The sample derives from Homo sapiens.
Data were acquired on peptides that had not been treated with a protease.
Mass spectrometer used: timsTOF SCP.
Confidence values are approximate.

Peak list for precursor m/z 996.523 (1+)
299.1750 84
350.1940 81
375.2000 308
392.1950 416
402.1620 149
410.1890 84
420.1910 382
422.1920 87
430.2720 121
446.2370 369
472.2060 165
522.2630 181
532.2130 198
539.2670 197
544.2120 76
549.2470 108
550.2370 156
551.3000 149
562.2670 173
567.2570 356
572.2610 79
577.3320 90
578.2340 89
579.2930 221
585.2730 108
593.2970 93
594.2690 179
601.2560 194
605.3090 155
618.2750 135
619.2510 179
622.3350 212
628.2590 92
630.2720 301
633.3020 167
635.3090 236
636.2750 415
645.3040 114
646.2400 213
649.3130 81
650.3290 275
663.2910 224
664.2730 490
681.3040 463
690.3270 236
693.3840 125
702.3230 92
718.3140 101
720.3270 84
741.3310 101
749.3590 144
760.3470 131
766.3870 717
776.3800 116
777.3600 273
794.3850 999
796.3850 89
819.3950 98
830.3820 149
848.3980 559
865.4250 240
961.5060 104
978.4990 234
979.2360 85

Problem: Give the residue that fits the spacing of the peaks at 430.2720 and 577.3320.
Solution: For a gap of 147.0600, the match is phenylalanine (F), with residue mass 147.0684.

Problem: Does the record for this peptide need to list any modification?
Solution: No, none.

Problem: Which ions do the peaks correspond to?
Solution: y4 = 430.2720; y5 +F = 577.3320; b4 = 420.1910; b5 +F = 567.2570; b6 +N = 681.3040; b7 +L = 794.3850; b8 +A = 865.4250; b5-H2O = 549.2470; b5-NH3 = 550.2370; b6-H2O = 663.2910; b6-NH3 = 664.2730; b7-H2O = 776.3800; b7-NH3 = 777.3600; b8-NH3 = 848.3980; a4 = 392.1950; a5 = 539.2670; a7 = 766.3870; prec-H2O = 978.4990; int(NLA) = 299.1750; int(FNL) = 375.2000; int(FNLA) = 446.2370

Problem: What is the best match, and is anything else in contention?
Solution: SQGFFNLAL 99%

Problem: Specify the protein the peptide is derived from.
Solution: Protein sel-1 homolog 3 (SEL1L3, Q68CR1), residues 984 to 992.

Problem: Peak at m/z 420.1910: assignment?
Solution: For m/z 420.1910, the assignment is b4: the first 4 residues (SQGF), charge 1+.